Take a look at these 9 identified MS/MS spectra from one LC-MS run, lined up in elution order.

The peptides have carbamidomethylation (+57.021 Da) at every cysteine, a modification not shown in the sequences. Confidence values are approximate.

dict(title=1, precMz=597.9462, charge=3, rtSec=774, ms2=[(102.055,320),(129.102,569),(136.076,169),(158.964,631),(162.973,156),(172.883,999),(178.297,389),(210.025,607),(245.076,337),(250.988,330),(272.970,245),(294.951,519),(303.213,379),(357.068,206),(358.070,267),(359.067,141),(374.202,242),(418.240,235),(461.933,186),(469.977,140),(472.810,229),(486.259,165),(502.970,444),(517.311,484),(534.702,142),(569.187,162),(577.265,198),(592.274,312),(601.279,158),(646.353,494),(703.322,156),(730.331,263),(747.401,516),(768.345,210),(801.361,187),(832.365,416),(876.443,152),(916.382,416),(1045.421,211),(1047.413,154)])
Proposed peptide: KEEVDEADETEVDRK
Assignment confidence: 99%
Matched intensity: 45%
Measured neutral mass: 1790.817 Da
Labelled peaks: 303.213 (y2), 418.240 (y3), 517.311 (y4), 646.353 (y5), 747.401 (y6), 374.202 (y6^2), 876.443 (y7), 703.322 (y12^2), 832.365 (y14^2), 486.259 (b4), 601.279 (b5), 730.331 (b6), 801.361 (b7), 916.382 (b8), 1045.421 (b9), 129.102 (y1-18), 592.274 (parent-17^3), 102.055 (Imm-E)

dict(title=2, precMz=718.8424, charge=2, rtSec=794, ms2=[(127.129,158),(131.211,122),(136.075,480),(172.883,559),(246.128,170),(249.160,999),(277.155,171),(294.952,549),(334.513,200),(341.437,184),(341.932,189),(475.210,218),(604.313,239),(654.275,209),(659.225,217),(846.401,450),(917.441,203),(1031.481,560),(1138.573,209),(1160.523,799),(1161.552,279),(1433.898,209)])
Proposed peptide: YIENAQNSASSPR
Assignment confidence: 90%
Matched intensity: 50%
Measured neutral mass: 1435.670 Da
Labelled peaks: 846.401 (y8), 917.441 (y9), 1031.481 (y10), 1160.523 (y11), 277.155 (b2), 249.160 (a2), 136.075 (Imm-Y)

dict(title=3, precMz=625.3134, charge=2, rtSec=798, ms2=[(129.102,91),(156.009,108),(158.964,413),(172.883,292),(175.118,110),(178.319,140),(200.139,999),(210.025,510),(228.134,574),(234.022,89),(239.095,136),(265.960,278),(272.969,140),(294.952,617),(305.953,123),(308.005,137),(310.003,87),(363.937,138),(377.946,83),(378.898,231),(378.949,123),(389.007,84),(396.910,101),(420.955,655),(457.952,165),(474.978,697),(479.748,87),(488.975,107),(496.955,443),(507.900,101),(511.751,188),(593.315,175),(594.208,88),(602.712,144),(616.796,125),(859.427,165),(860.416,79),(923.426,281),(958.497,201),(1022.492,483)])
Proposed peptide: NIVDETM[Oxidation]KQR
Assignment confidence: 90%
Matched intensity: 35%
Measured neutral mass: 1248.612 Da
Labelled peaks: 175.118 (y1), 923.426 (y7), 1022.492 (y8), 511.751 (y8^2), 228.134 (b2), 859.427 (y7-64), 958.497 (y8-64), 479.748 (y8-64^2), 200.139 (a2), 593.315 (parent-64^2), 616.796 (parent-17^2)

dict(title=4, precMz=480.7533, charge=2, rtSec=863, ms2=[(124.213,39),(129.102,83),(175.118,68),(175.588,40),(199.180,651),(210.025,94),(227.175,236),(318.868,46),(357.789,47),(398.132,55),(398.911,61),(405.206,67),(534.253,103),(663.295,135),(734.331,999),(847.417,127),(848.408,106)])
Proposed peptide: LLAEETER
Assignment confidence: 99%
Matched intensity: 81%
Measured neutral mass: 959.492 Da
Labelled peaks: 175.118 (y1), 405.206 (y3), 534.253 (y4), 663.295 (y5), 734.331 (y6), 847.417 (y7), 227.175 (b2), 199.180 (a2)

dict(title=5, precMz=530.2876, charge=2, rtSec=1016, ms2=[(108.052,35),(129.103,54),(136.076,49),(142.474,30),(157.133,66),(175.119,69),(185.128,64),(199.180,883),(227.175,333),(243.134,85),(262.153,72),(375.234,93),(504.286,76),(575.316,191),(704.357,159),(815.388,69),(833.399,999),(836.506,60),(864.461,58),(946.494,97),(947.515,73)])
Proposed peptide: LIEEAEISR
Assignment confidence: 99%
Matched intensity: 84%
Measured neutral mass: 1058.561 Da
Labelled peaks: 175.119 (y1), 262.153 (y2), 375.234 (y3), 575.316 (y5), 704.357 (y6), 833.399 (y7), 946.494 (y8), 227.175 (b2), 815.388 (y7-18), 199.180 (a2), 243.134 (int(IE))

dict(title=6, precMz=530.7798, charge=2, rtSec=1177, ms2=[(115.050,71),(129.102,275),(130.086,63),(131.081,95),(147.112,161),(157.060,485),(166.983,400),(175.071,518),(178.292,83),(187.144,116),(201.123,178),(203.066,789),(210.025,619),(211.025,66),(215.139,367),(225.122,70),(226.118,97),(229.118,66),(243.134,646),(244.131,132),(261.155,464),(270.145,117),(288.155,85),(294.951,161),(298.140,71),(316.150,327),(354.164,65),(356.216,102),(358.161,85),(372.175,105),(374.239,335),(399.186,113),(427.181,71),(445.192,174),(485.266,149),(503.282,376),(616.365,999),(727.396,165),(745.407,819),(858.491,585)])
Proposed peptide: SDLELELNK
Assignment confidence: 99%
Matched intensity: 77%
Measured neutral mass: 1059.545 Da
Labelled peaks: 147.112 (y1), 261.155 (y2), 374.239 (y3), 503.282 (y4), 616.365 (y5), 745.407 (y6), 858.491 (y7), 203.066 (b2), 316.150 (b3), 445.192 (b4), 129.102 (y1-18), 130.086 (y1-17), 244.131 (y2-17), 485.266 (y4-18), 727.396 (y6-18), 298.140 (b3-18), 427.181 (b4-18), 175.071 (a2), 288.155 (a3), 201.123 (int(DL-28)), 215.139 (int(LE-28)), 225.122 (int(LE-18)), 229.118 (int(DL)), 243.134 (int(LE)), 354.164 (int(ELE-18)), 356.216 (int(LEL)), 358.161 (int(DLE)), 372.175 (int(ELE))

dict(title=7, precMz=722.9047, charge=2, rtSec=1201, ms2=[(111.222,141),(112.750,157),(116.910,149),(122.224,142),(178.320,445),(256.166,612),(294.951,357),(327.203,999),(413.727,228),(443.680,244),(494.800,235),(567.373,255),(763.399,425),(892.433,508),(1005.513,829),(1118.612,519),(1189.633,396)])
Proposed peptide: AAIAILEETTKER
Assignment confidence: 90%
Matched intensity: 65%
Species: Xenopus laevis
Measured neutral mass: 1443.795 Da
Labelled peaks: 763.399 (y6), 892.433 (y7), 1005.513 (y8), 1118.612 (y9), 1189.633 (y10), 256.166 (b3), 327.203 (b4)

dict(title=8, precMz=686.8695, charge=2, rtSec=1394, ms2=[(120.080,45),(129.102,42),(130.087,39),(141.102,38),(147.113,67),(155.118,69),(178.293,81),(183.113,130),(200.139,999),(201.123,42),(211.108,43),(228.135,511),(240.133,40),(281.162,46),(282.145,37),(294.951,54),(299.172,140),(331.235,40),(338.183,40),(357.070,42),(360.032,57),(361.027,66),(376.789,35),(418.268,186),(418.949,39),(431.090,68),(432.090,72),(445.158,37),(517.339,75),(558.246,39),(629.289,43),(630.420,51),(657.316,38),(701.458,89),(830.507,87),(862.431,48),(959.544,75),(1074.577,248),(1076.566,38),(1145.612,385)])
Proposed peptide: NLADEEALVSAIK
Assignment confidence: 99%
Matched intensity: 74%
Measured neutral mass: 1371.724 Da
Labelled peaks: 147.113 (y1), 331.235 (y3), 418.268 (y4), 517.339 (y5), 630.420 (y6), 701.458 (y7), 830.507 (y8), 959.544 (y9), 1074.577 (y10), 1145.612 (y11), 228.135 (b2), 299.172 (b3), 129.102 (y1-18), 130.087 (y1-17), 211.108 (b2-17), 281.162 (b3-18), 282.145 (b3-17), 200.139 (a2), 445.158 (int(ADEE))

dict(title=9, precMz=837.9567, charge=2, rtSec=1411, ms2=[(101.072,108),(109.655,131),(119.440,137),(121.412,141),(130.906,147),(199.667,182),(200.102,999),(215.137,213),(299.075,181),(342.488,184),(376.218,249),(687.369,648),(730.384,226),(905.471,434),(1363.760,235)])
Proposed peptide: AQITGSLVAFPDVTQK
Assignment confidence: 90%
Matched intensity: 63%
Measured neutral mass: 1673.899 Da
Labelled peaks: 376.218 (y3), 687.369 (y6), 905.471 (y8), 200.102 (b2), 215.137 (int(IT)), 101.072 (Imm-Q)

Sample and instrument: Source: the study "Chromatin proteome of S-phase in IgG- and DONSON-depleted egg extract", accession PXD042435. The sample originates from Xenopus laevis. Replicating chromatin from Xenopus laevis egg extract was isolated in mid S-phase to test the role of DONSON in DNA replication. Extract was immunodepleted with control IgG or DONSON antibodies, and the chromatin proteome was analysed by mass spectrometry after gel fractionation. Conditions of this sample: material: egg extract replicating chromatin; fraction: band 02. The proteins had been digested by trypsin. The instrument in this experiment was Orbitrap Fusion Lumos.